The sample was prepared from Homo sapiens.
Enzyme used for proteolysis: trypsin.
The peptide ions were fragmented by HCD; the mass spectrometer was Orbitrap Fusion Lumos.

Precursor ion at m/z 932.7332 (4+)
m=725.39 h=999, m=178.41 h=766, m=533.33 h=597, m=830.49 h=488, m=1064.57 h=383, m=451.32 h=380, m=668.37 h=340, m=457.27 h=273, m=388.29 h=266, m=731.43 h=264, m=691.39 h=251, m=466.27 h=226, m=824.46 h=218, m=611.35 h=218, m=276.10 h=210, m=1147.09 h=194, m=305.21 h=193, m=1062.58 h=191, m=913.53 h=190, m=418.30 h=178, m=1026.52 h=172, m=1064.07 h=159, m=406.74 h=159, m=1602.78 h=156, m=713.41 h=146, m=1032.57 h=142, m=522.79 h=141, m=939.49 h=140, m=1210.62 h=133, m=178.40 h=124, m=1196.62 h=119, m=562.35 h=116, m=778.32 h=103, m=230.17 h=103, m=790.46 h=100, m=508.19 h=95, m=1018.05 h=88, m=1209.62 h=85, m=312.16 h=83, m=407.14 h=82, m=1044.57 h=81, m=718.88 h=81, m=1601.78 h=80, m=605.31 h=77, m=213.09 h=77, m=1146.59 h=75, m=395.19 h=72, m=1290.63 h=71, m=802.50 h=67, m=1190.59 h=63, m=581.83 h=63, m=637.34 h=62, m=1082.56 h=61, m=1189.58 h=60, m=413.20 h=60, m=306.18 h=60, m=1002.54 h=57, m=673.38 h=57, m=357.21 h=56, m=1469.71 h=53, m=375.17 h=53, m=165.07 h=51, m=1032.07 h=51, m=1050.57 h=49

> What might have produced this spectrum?
- [TMTpro]-IDPTVTMM[Oxidation]QVEEK[TMTpro]PDVTYSDVGGC[Carbamidomethyl]K[TMTpro]	near certain, 99%

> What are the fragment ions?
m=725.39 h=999 y4, m=178.41 h=766 n/a, m=533.33 h=597 b2, m=830.49 h=488 b5, m=1064.57 h=383 b13^2 iso1, m=451.32 h=380 y1, m=668.37 h=340 y3, m=457.27 h=273 n/a, m=388.29 h=266 n/a, m=731.43 h=264 b4, m=691.39 h=251 int. EEK[TMTpro], m=466.27 h=226 n/a, m=824.46 h=218 y5, m=611.35 h=218 y2, m=276.10 h=210 int. M[Oxidation]Q, m=1147.09 h=194 y15^2 iso1, m=305.21 h=193 intact tag, m=1062.58 h=191 b7, m=913.53 h=190 b6-H2O, m=418.30 h=178 b1, m=1026.52 h=172 y7, m=1064.07 h=159 b13^2, m=406.74 h=159 n/a, m=1602.78 h=156 n/a, m=713.41 h=146 b4-H2O, m=1032.57 h=142 n/a, m=522.79 h=141 n/a, m=939.49 h=140 y6, m=1210.62 h=133 n/a, m=178.40 h=124 n/a, m=1196.62 h=119 n/a, m=562.35 h=116 int. EK[TMTpro], m=778.32 h=103 n/a, m=230.17 h=103 n/a, m=790.46 h=100 int. VEEK[TMTpro], m=508.19 h=95 int. TMM[Oxidation]Q, m=1018.05 h=88 n/a, m=1209.62 h=85 b8, m=312.16 h=83 int. PDV, m=407.14 h=82 int. MM[Oxidation]Q, m=1044.57 h=81 b7-H2O, m=718.88 h=81 n/a, m=1601.78 h=80 y12, m=605.31 h=77 n/a, m=213.09 h=77 int. DP, m=1146.59 h=75 y15^2, m=395.19 h=72 n/a, m=1290.63 h=71 y9, m=802.50 h=67 a5, m=1190.59 h=63 y8 iso1, m=581.83 h=63 n/a, m=637.34 h=62 n/a, m=1082.56 h=61 n/a, m=1189.58 h=60 y8, m=413.20 h=60 int. DPTV, m=306.18 h=60 y2^2, m=1002.54 h=57 n/a, m=673.38 h=57 int. EEK[TMTpro]-H2O, m=357.21 h=56 n/a, m=1469.71 h=53 n/a, m=375.17 h=53 int. M[Oxidation]QV, m=165.07 h=51 n/a, m=1032.07 h=51 n/a, m=1050.57 h=49 n/a

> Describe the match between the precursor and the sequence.
Computed m/z 932.7317, giving +1.6 ppm error.